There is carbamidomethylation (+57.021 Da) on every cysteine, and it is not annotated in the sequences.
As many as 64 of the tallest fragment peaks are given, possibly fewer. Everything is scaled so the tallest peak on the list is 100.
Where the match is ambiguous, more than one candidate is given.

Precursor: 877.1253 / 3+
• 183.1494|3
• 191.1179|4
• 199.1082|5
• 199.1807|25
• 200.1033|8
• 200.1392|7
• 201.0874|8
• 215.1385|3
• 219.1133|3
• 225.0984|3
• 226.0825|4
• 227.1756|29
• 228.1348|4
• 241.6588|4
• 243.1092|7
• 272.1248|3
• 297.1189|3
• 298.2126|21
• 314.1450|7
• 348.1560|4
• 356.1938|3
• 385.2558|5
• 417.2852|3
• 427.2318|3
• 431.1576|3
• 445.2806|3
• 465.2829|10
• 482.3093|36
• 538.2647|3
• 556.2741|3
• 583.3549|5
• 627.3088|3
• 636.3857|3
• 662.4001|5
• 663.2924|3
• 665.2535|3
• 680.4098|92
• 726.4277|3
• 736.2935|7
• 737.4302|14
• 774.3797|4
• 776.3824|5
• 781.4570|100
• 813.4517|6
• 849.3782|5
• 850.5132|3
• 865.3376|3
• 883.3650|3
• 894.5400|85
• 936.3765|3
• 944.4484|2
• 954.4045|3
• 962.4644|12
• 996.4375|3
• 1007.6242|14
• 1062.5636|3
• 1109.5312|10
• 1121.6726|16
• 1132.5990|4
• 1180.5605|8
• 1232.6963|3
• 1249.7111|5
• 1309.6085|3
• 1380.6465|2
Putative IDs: {"ILAFSDEWFAEAQNLITPTPPIR": 0.99}
Mods: none
Chemical formula: C123H185N29O35
Error: -1.8 ppm
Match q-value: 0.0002
Precursor neutral mass: 2628.354 Da
Annotation: 385.2558 is y3+, 482.3093 is y4+, 241.6588 is y4++, 583.3549 is y5+, 680.4098 is y6+, 781.4570 is y7+, 894.5400 is y8+, 1007.6242 is y9+, 1121.6726 is y10+, 227.1756 is b2+, 298.2126 is b3+, 445.2806 is b4+, 776.3824 is b7+, 962.4644 is b8+, 1109.5312 is b9+, 1180.5605 is b10+, 1309.6085 is b11+, 1380.6465 is b12+, 465.2829 is y4-NH3+, 662.4001 is y6-H2O+, 1232.6963 is y11-NH3+, 944.4484 is b8-H2O+, 199.1807 is a2+, 417.2852 is a4+, 191.1179 is int AF-CO, 199.1082 is int TP, 200.1033 is int AQ, 200.1392 is int NL-CO, 201.0874 is int AE, 215.1385 is int IT, 219.1133 is int AF, 228.1348 is int NL, 243.1092 is int QN, 272.1248 is int AEA, 314.1450 is int AQN, 348.1560 is int FAE, 356.1938 is int QNL, 427.2318 is int AQNL, 431.1576 is int DEW

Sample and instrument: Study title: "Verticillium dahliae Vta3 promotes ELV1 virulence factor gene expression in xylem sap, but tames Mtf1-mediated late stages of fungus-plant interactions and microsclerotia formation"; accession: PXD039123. The biological material was derived from Verticillium dahliae JR2. The study examines how the transcription factor Vta3 of the tomato wilt fungus Verticillium dahliae controls virulence genes and the regulator Mtf1. For proteomics, GFP-Trap pull-downs from the wild type, a free-GFP strain and a Vta3-GFP strain tested whether Mtf1 co-purifies with Vta3. Sample conditions: strain: JR2; material: mycelium; medium: potato dextrose medium; time: 5 days growth; extract: GFP-Trap pull-down eluate. Cleavage enzyme: trypsin. For these measurements the instrument was Q Exactive HF. Charge deconvolution was applied to those fragments whose charge was readable.